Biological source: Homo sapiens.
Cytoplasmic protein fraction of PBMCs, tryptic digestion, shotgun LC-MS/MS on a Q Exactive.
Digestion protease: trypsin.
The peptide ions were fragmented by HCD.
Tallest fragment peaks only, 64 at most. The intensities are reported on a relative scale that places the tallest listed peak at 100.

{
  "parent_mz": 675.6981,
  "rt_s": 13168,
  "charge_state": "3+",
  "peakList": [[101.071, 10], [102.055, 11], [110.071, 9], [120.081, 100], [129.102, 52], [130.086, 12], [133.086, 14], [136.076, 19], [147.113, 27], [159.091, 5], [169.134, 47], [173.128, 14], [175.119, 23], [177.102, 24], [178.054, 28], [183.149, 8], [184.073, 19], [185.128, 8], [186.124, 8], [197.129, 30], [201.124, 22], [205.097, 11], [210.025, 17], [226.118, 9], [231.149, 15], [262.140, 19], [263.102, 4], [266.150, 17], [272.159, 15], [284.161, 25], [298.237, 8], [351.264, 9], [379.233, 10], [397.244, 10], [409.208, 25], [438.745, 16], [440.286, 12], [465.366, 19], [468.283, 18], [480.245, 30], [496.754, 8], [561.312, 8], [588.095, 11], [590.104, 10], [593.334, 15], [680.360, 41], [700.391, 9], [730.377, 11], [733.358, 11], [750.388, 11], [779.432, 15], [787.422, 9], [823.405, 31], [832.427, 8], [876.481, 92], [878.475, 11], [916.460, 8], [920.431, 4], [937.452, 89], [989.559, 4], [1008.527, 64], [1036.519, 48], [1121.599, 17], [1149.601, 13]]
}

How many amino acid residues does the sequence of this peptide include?
The peptide is 18 residues long.

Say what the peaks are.
147.113: y_1
262.140: y_2
409.208: y_3
480.245: y_4
593.334: y_5
680.360: y_6
779.432: y_7
876.481: y_8
438.745: y_8^2
989.559: y_9
205.097: b_2
561.312: b_5
823.405: b_7
937.452: b_8
1036.519: b_9
1149.601: b_10
129.102: y_1-H2O
130.086: y_1-NH3
920.431: b_8-NH3
177.102: a_2
1008.527: a_9
169.134: int(PV-CO)
173.128: int(LS-CO)
185.128: int(LA)
197.129: int(PV)
201.124: int(LS)
263.102: int(FD)
266.150: int(PVS-H2O)
272.159: int(SLA)
284.161: int(PVS)
397.244: int(LPVS)
468.283: int(PVSLA)
120.081: immonium F

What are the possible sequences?
GFLSRFDNVLPVSLAFDK
How sure: near certain

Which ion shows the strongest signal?
Peak at m/z 120.081, assigned immonium F: the immonium ion of phenylalanine.